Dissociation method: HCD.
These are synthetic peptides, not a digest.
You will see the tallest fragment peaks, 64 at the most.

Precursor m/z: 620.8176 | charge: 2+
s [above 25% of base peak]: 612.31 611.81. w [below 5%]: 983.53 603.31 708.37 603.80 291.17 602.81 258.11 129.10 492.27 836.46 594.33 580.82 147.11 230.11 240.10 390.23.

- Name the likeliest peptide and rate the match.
  QEFKNGFVGSK (very strong, 99%)

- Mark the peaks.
  147.11 y1+ +K, 291.17 y3+ +GS, 390.23 y4+ +V, 594.33 y6+ +GF, 708.37 y7+ +N, 836.46 y8+ +K, 983.53 y9+ +F, 492.27 y9++, 258.11 b2+ +QE, 129.10 y1-H2O+, 240.10 b2-H2O+, 230.11 a2+, 611.81 precursor-H2O++, 612.31 precursor-NH3++